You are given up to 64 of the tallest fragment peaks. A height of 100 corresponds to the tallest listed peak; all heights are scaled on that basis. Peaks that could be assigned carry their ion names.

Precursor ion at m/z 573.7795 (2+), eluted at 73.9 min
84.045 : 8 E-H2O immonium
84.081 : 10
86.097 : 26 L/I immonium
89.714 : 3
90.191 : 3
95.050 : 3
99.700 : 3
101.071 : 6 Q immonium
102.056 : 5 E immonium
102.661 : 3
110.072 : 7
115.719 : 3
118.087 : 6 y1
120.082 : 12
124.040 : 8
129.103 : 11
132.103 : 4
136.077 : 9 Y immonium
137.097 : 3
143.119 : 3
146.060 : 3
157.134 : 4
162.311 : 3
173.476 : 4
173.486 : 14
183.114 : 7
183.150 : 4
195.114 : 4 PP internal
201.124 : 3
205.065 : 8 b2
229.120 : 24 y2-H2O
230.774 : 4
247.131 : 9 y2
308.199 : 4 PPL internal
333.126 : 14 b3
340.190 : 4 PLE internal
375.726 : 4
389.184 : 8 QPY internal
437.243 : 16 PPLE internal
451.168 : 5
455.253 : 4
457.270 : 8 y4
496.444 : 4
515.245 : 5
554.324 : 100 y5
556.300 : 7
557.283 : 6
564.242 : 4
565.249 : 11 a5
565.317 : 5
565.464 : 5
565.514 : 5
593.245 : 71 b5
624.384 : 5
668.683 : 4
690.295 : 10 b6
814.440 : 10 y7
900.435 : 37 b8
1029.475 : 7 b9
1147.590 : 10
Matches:
- GM(+15.99)QPYPPLEV | confident, 99%
Mods: oxidation on M2 | Theoretical neutral mass: 1145.5427 Da | Precursor error: +1.5 ppm | Backbone bonds with an ion: 6 of 9 | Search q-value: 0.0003 | Protein match: Zinc finger protein 341 (ZNF341, Q9BYN7) | Protein positions: 239-248

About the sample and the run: This one is from Homo sapiens. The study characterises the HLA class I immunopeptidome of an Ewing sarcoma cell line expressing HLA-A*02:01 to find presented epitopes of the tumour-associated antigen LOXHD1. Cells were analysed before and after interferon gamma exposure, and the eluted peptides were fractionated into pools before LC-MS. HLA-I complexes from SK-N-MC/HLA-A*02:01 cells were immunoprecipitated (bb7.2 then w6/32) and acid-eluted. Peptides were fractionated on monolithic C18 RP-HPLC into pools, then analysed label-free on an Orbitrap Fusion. Conditions of this sample: run type: fraction series; strain: SK-N-MC expressing HLA-A*02:01; material: cells; health: Ewing sarcoma; treatment: untreated; extract: HLA class I peptides (bb7.2 immunoprecipitation); fraction: 3. No enzymatic digestion preceded the measurement of these peptides. Which instrument? Orbitrap Fusion.